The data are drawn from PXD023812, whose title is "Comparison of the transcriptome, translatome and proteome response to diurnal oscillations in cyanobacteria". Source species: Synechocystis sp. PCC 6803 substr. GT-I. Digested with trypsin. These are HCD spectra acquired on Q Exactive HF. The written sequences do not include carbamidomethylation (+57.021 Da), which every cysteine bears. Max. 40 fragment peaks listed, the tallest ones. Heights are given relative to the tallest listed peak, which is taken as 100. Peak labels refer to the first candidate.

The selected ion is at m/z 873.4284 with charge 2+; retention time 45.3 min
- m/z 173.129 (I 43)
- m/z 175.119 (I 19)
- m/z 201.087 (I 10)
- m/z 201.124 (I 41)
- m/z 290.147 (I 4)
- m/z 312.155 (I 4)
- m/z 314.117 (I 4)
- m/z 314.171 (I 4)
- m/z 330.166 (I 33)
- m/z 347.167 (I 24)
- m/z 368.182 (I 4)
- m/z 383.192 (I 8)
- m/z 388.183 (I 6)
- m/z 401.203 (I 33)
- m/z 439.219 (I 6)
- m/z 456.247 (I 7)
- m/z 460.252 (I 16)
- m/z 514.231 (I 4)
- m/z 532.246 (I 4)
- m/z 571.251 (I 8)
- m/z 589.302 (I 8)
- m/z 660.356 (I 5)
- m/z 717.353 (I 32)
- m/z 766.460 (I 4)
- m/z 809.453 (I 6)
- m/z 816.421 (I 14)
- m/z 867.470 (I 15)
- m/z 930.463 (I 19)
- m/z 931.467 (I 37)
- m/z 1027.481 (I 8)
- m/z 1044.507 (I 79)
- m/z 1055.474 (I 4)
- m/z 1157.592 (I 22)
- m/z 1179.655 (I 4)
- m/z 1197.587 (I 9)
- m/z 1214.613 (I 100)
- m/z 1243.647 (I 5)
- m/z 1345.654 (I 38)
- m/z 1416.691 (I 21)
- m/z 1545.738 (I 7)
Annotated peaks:
- 175.119: y1+
- 290.147: y2+
- 347.167: y3+
- 460.252: y4+
- 717.353: y6+
- 816.421: y7+
- 930.463: y8+
- 1044.507: y9+
- 1157.592: y10+
- 1214.613: y11+
- 1345.654: y12+
- 1416.691: y13+
- 1545.738: y14+
- 201.124: b2+
- 330.166: b3+
- 401.203: b4+
- 532.246: b5+
- 1027.481: y9-NH3+
- 1197.587: y11-NH3+
- 312.155: b3-H2O+
- 383.192: b4-H2O+
- 514.231: b5-H2O+
- 571.251: b6-H2O+
- 173.129: a2+
- 201.087: int(EA)
- 314.171: int(LEA)
Best hit: SLEAMGINNVQELGDR
Probability correct: 99%
Mods: none
Elemental formula: C71H120N22O27S
Theoretical neutral mass: 1744.8414 Da
Error: +0.5 ppm
Bond coverage: 13 of 15
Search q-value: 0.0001
Taxon: Synechocystis sp.
Order not shown by the fragments: S1-L2, Q11-E12